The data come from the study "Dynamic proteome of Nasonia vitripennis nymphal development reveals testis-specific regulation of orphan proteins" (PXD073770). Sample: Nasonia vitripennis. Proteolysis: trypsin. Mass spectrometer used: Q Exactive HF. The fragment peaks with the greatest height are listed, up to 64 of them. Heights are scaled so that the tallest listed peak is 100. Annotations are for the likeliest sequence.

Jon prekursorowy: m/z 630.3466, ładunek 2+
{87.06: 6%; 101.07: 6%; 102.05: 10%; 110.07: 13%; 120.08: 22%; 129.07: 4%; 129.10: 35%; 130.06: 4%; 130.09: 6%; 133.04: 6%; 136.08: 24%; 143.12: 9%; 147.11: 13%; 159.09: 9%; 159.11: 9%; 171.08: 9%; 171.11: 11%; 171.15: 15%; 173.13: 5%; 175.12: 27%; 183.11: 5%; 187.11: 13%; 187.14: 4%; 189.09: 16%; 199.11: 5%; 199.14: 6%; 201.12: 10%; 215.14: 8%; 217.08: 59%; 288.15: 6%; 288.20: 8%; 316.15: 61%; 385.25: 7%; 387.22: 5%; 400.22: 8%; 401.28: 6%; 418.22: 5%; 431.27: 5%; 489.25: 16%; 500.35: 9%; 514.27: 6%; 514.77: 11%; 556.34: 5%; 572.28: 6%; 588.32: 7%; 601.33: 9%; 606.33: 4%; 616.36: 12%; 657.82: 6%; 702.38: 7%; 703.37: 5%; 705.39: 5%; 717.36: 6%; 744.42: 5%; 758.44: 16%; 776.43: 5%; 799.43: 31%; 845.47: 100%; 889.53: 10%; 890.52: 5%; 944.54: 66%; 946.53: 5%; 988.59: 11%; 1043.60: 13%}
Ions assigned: y1 at 175.12, y2 at 288.20, y3 at 401.28, y4 at 500.35, y6 at 758.44, y7 at 845.47, y8 at 944.54, y9 at 1043.60, b2 at 217.08, b3 at 316.15, a2 at 189.09, a3 at 288.15, VS-28 internal at 159.11, VV-28 internal at 171.15, VS internal at 187.11, VV internal at 199.14, imm E at 102.05
Match: TDVVSEEVILR (prob. 99%)
Modified residues: none; Molecular formula: C54H94N14O20; Calculated monoisotopic mass: 1258.6769 Da; Bonds covered: 8 of 10